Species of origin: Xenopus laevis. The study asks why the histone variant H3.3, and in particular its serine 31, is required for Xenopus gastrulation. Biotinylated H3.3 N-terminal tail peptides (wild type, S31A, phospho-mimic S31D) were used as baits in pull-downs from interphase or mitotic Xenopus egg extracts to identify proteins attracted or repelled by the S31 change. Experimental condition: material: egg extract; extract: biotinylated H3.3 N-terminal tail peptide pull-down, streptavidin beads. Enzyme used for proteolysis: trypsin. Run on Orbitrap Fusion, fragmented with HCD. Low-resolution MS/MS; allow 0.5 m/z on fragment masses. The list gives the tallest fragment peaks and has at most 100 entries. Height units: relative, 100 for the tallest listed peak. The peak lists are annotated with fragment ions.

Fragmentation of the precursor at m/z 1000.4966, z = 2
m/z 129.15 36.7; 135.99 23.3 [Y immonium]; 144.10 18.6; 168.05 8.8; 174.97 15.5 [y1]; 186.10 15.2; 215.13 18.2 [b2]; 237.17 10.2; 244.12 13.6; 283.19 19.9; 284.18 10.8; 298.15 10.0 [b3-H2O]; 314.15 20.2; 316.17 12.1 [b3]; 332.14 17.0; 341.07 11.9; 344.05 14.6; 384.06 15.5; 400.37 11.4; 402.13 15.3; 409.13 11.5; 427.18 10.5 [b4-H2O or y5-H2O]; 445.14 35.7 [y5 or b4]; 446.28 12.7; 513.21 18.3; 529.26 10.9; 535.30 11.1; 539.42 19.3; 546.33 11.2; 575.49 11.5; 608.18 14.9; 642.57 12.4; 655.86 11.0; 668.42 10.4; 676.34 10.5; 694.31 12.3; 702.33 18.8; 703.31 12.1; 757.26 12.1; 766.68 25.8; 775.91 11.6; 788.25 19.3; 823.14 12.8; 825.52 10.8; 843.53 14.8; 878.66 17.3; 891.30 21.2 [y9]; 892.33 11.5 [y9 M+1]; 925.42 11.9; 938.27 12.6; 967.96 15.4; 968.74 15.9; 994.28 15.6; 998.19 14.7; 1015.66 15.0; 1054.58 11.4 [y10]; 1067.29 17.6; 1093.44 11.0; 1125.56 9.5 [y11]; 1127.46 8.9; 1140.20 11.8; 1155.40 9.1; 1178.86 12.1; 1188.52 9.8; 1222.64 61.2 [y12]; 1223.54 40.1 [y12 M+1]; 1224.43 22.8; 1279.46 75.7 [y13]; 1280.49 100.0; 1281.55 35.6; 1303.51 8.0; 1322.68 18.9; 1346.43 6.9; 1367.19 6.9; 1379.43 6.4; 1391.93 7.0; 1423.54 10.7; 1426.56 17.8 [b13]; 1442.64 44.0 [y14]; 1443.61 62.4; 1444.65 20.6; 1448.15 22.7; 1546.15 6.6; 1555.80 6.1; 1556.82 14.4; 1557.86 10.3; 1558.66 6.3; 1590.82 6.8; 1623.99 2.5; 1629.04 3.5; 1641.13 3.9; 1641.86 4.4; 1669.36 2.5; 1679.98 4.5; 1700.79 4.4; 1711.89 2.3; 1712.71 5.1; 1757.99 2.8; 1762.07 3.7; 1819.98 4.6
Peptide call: ITTELYGPAYTCLEAAAGR
Chance of being right: 0.99
Lower-ranked matches: none
Modifications: none
Monoisotopic mass: 1998.9721 Da
Intensity explained: 26%
Bond coverage: 10 of 18
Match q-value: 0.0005
Measured neutral mass: 1998.979 Da